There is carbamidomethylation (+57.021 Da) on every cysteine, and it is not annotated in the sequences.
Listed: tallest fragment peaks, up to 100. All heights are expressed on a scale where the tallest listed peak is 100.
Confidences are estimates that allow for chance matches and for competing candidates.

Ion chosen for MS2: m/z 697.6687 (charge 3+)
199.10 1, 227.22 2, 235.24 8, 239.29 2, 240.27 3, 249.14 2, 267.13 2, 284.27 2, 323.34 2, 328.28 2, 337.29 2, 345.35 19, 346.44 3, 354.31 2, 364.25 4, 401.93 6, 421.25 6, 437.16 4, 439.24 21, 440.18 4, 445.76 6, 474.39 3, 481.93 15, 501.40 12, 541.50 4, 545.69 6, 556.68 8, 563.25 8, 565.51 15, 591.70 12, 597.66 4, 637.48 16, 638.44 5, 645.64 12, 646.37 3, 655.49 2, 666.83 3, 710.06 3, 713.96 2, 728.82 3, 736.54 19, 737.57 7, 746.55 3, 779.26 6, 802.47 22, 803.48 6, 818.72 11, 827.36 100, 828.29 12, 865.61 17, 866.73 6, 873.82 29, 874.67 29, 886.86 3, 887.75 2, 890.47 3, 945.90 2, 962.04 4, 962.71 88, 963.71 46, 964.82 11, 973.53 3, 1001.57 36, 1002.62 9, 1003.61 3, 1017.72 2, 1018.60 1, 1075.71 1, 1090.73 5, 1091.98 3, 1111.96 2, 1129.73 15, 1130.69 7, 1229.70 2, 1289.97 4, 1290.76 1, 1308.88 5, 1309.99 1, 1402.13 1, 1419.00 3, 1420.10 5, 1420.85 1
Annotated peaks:
- 345.35: y3 +LRG
- 474.39: y4 +E
- 637.48: y5 +Y
- 736.54: y6 +V
- 865.61: y7 +E
- 962.71: y8 +P
- 481.93: y8(2+)
- 1090.73: y9 +K
- 1289.97: y11 +AQ
- 645.64: y11(2+)
- 1419.00: y12 +E
- 710.06: y12(2+)
- 827.36: y14(2+) +PH
- 439.24: b4
- 802.47: b7 +PHE
- 401.93: b7(2+)
- 1001.57: b9 +AQ
- 501.40: b9(2+)
- 1129.73: b10 +K
- 565.51: b10(2+)
- 873.82: b15(2+)
- 421.25: b4-H2O
- 655.49: b6-H2O
- 440.18: b4 iso1
- 638.44: y5 iso1
- 737.57: y6 iso1
- 803.48: b7 iso1
- 866.73: y7 iso1
- 963.71: y8 iso1
- 1002.62: b9 iso1
- 1130.69: b10 iso1
Peptide call: (+27.99)-GSEHPHEAQKPEVYELRG
Estimated probability: 0.85
Other possibilities: another sequence or form (0.15)
PTMs: formylation on the N-terminus | Chemical formula: C90H135N27O31 | Monoisotopic mass: 2089.9817 Da | Mass error: +1.2 ppm | Share of listed intensity explained: 72% | Cleavages seen: 10 of 17 | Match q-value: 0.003 | Organism: Bacillus subtilis | Precursor neutral mass: 2089.984 Da

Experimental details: Biological source: Bacillus subtilis subsp. subtilis str. 168. Sample conditions: strain: 168; material: cells; medium: LB; extract: anti-FLAG affinity pull-down, in-gel tryptic digest. Digestion enzyme: trypsin. The spectra were recorded on Q Exactive Plus. MS2 resolution: low (0.5 m/z tolerance).